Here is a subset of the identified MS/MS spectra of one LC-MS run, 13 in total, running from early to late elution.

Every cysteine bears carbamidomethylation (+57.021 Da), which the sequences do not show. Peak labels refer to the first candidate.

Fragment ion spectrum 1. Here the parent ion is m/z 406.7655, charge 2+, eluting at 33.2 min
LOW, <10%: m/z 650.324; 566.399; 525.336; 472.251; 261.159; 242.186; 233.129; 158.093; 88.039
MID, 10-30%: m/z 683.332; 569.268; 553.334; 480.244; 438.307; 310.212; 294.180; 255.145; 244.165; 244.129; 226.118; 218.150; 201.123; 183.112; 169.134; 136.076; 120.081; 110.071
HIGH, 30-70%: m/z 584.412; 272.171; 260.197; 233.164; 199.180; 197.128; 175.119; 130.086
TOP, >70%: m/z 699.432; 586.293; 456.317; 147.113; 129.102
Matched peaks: 147.113 is y(1) +K; 260.197 is y(2) +L; 456.317 is y(4) +PV; 584.412 is y(5) +K; 699.432 is y(6) +D; 553.334 is b(5); 129.102 is y(1)-H2O; 130.086 is y(1)-NH3; 242.186 is y(2)-H2O; 438.307 is y(4)-H2O; 201.123 is a(2); 525.336 is a(5); 310.212 is int(PVL); 88.039 is D immonium
Top candidate: IDKPVLK 0.99
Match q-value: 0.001

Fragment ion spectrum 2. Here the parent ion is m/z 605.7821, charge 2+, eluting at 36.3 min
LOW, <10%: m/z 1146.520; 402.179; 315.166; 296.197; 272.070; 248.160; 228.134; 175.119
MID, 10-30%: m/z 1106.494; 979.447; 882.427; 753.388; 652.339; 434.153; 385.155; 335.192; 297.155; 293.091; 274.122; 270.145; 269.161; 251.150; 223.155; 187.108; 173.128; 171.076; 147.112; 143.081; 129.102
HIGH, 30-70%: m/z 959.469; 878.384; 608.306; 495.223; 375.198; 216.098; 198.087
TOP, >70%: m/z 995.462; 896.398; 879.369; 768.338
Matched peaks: 147.112 is y(1) +K; 248.160 is y(2) +T; 335.192 is y(3) +S; 495.223 is y(4) +C; 608.306 is y(5) +L; 768.338 is y(6) +C; 896.398 is y(7) +Q; 995.462 is y(8) +V; 216.098 is b(2) +NT; 315.166 is b(3) +V; 129.102 is y(1)-H2O; 878.384 is y(7)-H2O; 879.369 is y(7)-NH3; 198.087 is b(2)-H2O; 297.155 is b(3)-H2O; 228.134 is int(VQ); 274.122 is int(CL); 402.179 is int(QCL); 434.153 is int(CLC)
Top candidate: NTVQCLCSTK 0.99
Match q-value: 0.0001

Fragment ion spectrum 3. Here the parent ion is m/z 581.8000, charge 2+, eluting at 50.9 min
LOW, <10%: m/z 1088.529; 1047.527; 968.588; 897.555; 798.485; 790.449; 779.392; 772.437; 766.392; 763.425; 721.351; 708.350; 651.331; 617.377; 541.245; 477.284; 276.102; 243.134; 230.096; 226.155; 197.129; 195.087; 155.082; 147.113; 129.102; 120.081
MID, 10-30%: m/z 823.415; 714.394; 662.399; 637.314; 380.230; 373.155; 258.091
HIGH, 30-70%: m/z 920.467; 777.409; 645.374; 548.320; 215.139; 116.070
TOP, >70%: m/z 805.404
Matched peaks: 116.070 is y(1) +P; 276.102 is y(2) +C; 373.155 is y(3) +P; 541.245 is y(5) +PA; 766.392 is y(7) +PK; 823.415 is y(8) +G; 920.467 is y(9) +P; 243.134 is b(2) +EL; 790.449 is b(8); 1047.527 is b(10) +PC; 258.091 is y(2)-H2O; 772.437 is b(8)-H2O; 215.139 is a(2); 380.230 is int(PGPK); 477.284 is int(PGPKP); 548.320 is int(PGPKPA); 651.331 is int(PKPAPC)
Top candidate: ELPGPKPAPCP 0.99
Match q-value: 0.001

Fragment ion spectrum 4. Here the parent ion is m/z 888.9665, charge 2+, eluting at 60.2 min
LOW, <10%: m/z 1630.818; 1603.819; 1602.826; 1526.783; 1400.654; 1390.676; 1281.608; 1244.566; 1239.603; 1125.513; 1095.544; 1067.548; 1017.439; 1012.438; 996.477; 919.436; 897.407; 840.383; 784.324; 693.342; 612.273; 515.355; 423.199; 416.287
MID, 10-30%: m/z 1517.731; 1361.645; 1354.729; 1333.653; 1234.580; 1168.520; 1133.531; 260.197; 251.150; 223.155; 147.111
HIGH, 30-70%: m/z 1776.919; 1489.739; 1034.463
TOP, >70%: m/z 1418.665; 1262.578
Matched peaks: 147.111 is y(1) +K; 260.197 is y(2) +L; 416.287 is y(4) +GV; 515.355 is y(5) +V; 1354.729 is y(12); 1526.783 is y(14) +GD; 251.150 is b(2) +HL; 423.199 is b(4) +GD; 693.342 is b(6) +NR; 919.436 is b(8) +PE; 1034.463 is b(9) +D; 1133.531 is b(10) +V; 1262.578 is b(11) +E; 1361.645 is b(12) +V; 1418.665 is b(13) +G; 1517.731 is b(14) +V; 1630.818 is b(15) +L; 1017.439 is b(9)-NH3; 1244.566 is b(11)-H2O; 1400.654 is b(13)-H2O; 223.155 is a(2); 1234.580 is a(11); 1333.653 is a(12); 1390.676 is a(13); 1489.739 is a(14); 1602.826 is a(15); 1776.919 is precursor; 1603.819 is a(15) M+1
Top candidate: HLGDNRPEDVEVGVLK 0.99
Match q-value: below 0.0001

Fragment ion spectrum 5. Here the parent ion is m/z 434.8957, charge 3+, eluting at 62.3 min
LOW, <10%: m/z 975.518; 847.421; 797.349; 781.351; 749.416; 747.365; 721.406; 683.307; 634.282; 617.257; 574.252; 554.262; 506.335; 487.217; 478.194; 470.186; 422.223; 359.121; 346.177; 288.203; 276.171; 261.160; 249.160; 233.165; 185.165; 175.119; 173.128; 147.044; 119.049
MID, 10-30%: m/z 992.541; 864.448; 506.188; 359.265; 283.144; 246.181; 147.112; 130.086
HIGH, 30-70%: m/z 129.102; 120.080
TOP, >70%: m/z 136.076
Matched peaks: 147.112 is y(1) +K; 246.181 is y(2) +V; 359.265 is y(3) +I; 506.335 is y(4) +F; 749.416 is y(6) +EN; 864.448 is y(7) +D; 992.541 is y(8) +K; 554.262 is b(4); 683.307 is b(5) +E; 797.349 is b(6) +N; 129.102 is y(1)-H2O; 130.086 is y(1)-NH3; 847.421 is y(7)-NH3; 975.518 is y(8)-NH3; 283.144 is a(2); 233.165 is int(FI-CO); 261.160 is int(FI); 276.171 is int(FK); 359.121 is int(DEN); 487.217 is int(KDEN); 506.188 is int(DENF); 120.080 is F immonium; 136.076 is Y immonium
Top candidate: YFKDENFIVK 0.99
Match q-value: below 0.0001

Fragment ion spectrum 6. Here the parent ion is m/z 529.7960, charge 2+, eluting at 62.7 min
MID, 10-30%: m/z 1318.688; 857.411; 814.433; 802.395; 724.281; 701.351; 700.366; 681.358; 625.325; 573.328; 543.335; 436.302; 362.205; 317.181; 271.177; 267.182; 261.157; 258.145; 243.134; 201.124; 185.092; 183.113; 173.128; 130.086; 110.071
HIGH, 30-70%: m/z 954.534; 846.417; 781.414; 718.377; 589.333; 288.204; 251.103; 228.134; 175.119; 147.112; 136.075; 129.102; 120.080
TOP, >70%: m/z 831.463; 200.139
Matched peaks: 147.112 is y(1) +K; 362.205 is y(4) +SAG; 589.333 is y(6) +NI; 718.377 is y(7) +E; 831.463 is y(8) +L; 228.134 is b(2) +VQ; 129.102 is y(1)-H2O; 130.086 is y(1)-NH3; 258.145 is y(3)-NH3; 700.366 is y(7)-H2O; 701.351 is y(7)-NH3; 814.433 is y(8)-NH3; 200.139 is a(2)
Top candidate: VQLENISAGK 0.99
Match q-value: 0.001

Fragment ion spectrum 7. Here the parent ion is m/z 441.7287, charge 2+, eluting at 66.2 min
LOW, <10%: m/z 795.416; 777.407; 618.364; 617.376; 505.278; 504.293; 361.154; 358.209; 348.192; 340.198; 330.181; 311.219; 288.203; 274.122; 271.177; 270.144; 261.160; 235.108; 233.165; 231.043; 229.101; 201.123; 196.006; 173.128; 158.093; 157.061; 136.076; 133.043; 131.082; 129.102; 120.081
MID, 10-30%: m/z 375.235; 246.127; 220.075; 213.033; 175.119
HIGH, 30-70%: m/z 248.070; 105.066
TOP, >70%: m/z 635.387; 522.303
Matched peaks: 175.119 is y(1) +R; 288.203 is y(2) +I; 375.235 is y(3) +S; 522.303 is y(4) +F; 635.387 is y(5) +I; 795.416 is y(6) +C; 248.070 is b(2) +SC; 361.154 is b(3) +I; 158.093 is y(1)-NH3; 271.177 is y(2)-NH3; 358.209 is y(3)-NH3; 504.293 is y(4)-H2O; 505.278 is y(4)-NH3; 617.376 is y(5)-H2O; 618.364 is y(5)-NH3; 777.407 is y(6)-H2O; 220.075 is a(2); 173.128 is int(SI-CO); 201.123 is int(SI); 233.165 is int(IF-CO); 235.108 is int(FS); 246.127 is int(CI-CO); 261.160 is int(IF); 274.122 is int(CI); 330.181 is int(IFS-H2O); 348.192 is int(IFS); 120.081 is F immonium; 133.043 is C(cam) immonium
Top candidate: SCIFSIR 0.99
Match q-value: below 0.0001

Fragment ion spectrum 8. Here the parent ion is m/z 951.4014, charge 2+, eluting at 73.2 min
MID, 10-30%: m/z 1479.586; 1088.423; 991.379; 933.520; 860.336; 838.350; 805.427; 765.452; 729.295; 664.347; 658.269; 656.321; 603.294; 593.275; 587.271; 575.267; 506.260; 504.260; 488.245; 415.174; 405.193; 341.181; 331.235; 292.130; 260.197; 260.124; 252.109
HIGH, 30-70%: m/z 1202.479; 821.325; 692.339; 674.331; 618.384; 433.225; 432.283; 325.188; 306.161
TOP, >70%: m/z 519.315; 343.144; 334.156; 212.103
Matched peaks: 838.350 is y(6); 325.188 is b(3) +IPN; 587.271 is b(5) +MM; 658.269 is b(11) 2+; 292.130 is y(2)-H2O; 821.325 is y(6)-NH3
Top candidate: IPNMMANEYHNYNQY 0.90
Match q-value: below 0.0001

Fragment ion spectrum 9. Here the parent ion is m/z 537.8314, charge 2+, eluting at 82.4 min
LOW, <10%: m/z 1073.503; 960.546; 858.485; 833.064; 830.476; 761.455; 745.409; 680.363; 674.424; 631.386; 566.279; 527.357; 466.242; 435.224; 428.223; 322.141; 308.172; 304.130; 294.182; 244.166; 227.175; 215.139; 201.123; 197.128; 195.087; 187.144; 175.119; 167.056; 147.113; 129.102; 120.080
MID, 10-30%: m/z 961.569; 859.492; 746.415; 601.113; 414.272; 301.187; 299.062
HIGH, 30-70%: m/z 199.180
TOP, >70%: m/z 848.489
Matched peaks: 147.113 is y(1) +K; 244.166 is y(2) +P; 301.187 is y(3) +G; 414.272 is y(4) +I; 527.357 is y(5) +L; 674.424 is y(6) +F; 761.455 is y(7) +S; 848.489 is y(8) +S; 961.569 is y(9) +I; 227.175 is b(2) +II; 129.102 is y(1)-H2O; 830.476 is y(8)-H2O; 199.180 is a(2); 201.123 is int(IS); 304.130 is int(SSF-H2O); 322.141 is int(SSF); 435.224 is int(ISSF); 120.080 is F immonium
Top candidate: IISSFLIGPK 0.99
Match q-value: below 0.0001

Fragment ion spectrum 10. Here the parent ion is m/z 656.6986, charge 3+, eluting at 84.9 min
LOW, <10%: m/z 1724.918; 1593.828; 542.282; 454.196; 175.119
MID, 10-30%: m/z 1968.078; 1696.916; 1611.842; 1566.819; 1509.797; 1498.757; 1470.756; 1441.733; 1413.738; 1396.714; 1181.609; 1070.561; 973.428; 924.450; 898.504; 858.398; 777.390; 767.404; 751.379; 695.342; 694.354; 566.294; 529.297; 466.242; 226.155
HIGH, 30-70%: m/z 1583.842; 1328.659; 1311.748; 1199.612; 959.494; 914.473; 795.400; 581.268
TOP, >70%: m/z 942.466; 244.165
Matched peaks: 244.165 is y(2) +PK; 466.242 is b(4); 581.268 is b(5) +D; 694.354 is b(6) +L; 795.400 is b(7) +T; 942.466 is b(8) +F; 1070.561 is b(9) +K; 1199.612 is b(10) +E; 1328.659 is b(11) +E; 1441.733 is b(12) +L; 1498.757 is b(13) +G; 1611.842 is b(14) +L; 1724.918 is b(15) +I; 226.155 is y(2)-H2O; 1696.916 is y(15)-H2O; 777.390 is b(7)-H2O; 924.450 is b(8)-H2O; 1181.609 is b(10)-H2O; 1593.828 is b(14)-H2O; 767.404 is a(7); 914.473 is a(8); 1413.738 is a(12); 1470.756 is a(13); 1583.842 is a(14); 1968.078 is precursor
Top candidate: RPPDDLTFKEELGLIPK 0.99
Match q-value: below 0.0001

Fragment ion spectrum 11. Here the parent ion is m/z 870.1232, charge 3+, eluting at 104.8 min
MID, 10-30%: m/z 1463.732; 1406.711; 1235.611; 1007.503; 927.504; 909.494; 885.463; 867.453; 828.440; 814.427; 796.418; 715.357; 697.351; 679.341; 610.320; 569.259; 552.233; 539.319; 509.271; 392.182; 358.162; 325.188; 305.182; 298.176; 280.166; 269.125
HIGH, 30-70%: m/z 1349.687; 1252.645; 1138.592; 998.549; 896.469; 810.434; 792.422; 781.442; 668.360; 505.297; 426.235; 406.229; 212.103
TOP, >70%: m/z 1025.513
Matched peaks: 305.182 is y(3) +SAK; 406.229 is y(4) +T; 505.297 is y(5) +V; 668.360 is y(6) +Y; 781.442 is y(7) +L; 896.469 is y(8) +D; 1025.513 is y(9) +E; 1138.592 is y(10) +L; 1252.645 is y(11) +N; 1349.687 is y(12) +P; 1406.711 is y(13) +G; 1463.732 is y(14) +G; 298.176 is b(3) +IPS; 539.319 is b(5) +LQ; 828.440 is b(8) +TTS; 927.504 is b(9) +V; 998.549 is b(10) +A; 1007.503 is y(9)-H2O; 1235.611 is y(11)-NH3; 280.166 is b(3)-H2O; 810.434 is b(8)-H2O; 909.494 is b(9)-H2O; 212.103 is int(PN); 269.125 is int(GPN); 325.188 is int(PNL); 358.162 is int(LED); 392.182 is int(DLY); 426.235 is int(PSLQ); 569.259 is int(PNLED)
Top candidate: IPSLQTTSVAFGGPNLEDLYVTSAK 0.99
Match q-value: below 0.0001

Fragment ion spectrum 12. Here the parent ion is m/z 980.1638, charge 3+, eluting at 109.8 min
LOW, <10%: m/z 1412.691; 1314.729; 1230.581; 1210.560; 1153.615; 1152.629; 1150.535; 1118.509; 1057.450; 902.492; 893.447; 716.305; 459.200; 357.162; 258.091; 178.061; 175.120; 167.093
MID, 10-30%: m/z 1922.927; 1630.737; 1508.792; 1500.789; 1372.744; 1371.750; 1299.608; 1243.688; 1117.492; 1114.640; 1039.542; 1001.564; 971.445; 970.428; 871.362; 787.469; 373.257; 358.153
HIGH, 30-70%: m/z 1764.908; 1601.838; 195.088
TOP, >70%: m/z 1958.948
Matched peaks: 1039.542 is y(10); 1152.629 is y(11) +L; 1508.792 is y(14) +PCV; 871.362 is b(8); 970.428 is b(9) +V; 1117.492 is b(10) +F; 1230.581 is b(11) +L; 902.492 is y(17)-H2O 2+; 1299.608 is b(12)-H2O; 1412.691 is b(13)-H2O
Top candidate: GFHGIDEDVFLSLPCVLGENGVSHVIK 0.85
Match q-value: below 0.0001

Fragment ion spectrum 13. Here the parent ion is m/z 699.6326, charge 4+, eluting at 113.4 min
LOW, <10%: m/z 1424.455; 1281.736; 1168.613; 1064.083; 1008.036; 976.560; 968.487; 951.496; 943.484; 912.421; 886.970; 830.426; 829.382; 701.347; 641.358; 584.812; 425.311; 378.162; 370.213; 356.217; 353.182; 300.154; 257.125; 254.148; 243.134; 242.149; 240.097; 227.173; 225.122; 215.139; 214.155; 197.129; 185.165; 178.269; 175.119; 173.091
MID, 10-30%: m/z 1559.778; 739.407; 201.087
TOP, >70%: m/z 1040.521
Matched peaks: 175.119 is y(1) +R; 701.347 is y(5); 943.484 is y(7) +EL; 1040.521 is y(8) +P; 1168.613 is y(9) +K; 584.812 is y(9) 2+; 641.358 is y(10) 2+ +I; 1559.778 is y(12) +YD; 1064.083 is y(17) 2+; 201.087 is b(2) +EA; 300.154 is b(3) +V; 173.091 is a(2); 214.155 is int(IQ-CO); 215.139 is int(LE-CO); 225.122 is int(LE-H2O); 227.173 is int(IL); 242.149 is int(IQ); 243.134 is int(LE); 257.125 is int(QQ); 356.217 is int(ILE); 378.162 is int(VYD)
Top candidate: EAVIQQILELVYDIKPELHQNFR 0.90
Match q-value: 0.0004

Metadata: The sample: organism: Cuerna striata; material: spermatostyles (pooled from several males); extract: SDS-PAGE gel slice, in-gel tryptic digest; fraction: gel slice 4. Proteolysis was carried out with trypsin. Instrument of acquisition: Orbitrap Fusion Lumos.